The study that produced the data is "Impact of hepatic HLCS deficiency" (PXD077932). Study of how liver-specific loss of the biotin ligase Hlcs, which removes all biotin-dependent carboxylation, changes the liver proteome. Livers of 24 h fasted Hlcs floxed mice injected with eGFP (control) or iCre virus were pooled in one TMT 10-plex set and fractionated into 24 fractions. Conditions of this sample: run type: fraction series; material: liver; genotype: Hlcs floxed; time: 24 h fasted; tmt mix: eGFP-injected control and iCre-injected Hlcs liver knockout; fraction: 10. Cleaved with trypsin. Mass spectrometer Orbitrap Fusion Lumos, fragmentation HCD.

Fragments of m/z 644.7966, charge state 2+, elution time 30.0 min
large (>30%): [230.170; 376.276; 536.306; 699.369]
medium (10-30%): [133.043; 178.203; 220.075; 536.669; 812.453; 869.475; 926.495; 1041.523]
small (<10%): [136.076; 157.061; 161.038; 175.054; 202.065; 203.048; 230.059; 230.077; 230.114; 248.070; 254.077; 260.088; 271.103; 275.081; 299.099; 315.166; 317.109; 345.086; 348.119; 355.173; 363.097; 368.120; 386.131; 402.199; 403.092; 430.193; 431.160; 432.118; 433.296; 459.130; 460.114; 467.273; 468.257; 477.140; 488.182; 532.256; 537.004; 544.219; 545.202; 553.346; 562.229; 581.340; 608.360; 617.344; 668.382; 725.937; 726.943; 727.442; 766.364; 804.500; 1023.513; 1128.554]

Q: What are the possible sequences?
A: C(cam)SDGGIYC(cam)K(tmt)
Chance of being right: 99%

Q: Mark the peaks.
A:
133.043 a(1)
136.076 imm Y
220.075 a(2)
230.059 b(2)-H2O
230.077 int(DGG)
230.170 whole tag
248.070 b(2)
260.088 int(SDG)
317.109 int(SDGG)
345.086 b(3)-H2O
363.097 b(3)
376.276 y(1)
459.130 b(5)-H2O
477.140 b(5)
536.306 y(2)
699.369 y(3)
812.453 y(4)
869.475 y(5)
926.495 y(6)
1023.513 y(7)-H2O
1041.523 y(7)
1128.554 y(8)

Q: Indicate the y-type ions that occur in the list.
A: y1, y2, y3, y4, y5, y6, y7 and y8.

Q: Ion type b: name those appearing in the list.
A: b2, b3 and b5.

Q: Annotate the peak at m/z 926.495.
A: m/z 926.495: y(6), the last 6 residues (GGIYCK), charge 1+.

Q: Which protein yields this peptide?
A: 1,4-alpha-glucan-branching enzyme (Gbe1, Q9D6Y9), residues 81 to 89 (shared; other genes: 2).